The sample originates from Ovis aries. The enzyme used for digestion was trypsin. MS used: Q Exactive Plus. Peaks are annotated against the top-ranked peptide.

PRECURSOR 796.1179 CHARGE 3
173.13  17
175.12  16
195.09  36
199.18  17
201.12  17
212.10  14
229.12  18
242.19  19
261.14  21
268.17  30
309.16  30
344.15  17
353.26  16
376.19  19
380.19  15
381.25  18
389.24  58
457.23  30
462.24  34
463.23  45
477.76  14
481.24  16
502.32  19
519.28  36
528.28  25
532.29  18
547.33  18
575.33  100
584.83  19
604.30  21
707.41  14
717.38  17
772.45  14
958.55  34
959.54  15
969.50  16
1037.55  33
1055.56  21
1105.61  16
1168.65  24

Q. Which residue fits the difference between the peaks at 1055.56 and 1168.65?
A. Here the gap is 113.09, a match for leucine or isoleucine (L/I) with its residue mass of 113.08.

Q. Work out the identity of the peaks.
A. 261.14 = y2 +LE; 389.24 = y3 +K; 502.32 = y4 +L; 958.55 = y8; 1105.61 = y9 +F; 195.09 = b2 +GH; 462.24 = b5 +PGI; 575.33 = b6 +I; 477.76 = b10++; 1055.56 = b11 +T; 528.28 = b11++; 1168.65 = b12 +L; 584.83 = b12++; 1037.55 = b11-H2O; 519.28 = b11-H2O++; 547.33 = a6; 201.12 = int. VE-CO; 212.10 = int. PN; 229.12 = int. VE; 242.19 = int. LK; 268.17 = int. PGI; 309.16 = int. PPN; 344.15 = int. DVE; 376.19 = int. IFD; 380.19 = int. PPNA; 381.25 = int. PGII; 457.23 = int. DVEL

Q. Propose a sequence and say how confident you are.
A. GHPGIIPPNATLIFDVELLKLE
Assignment confidence: 0.99

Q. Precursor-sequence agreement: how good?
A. Error in ppm: +0.5 (calculated m/z 796.1175).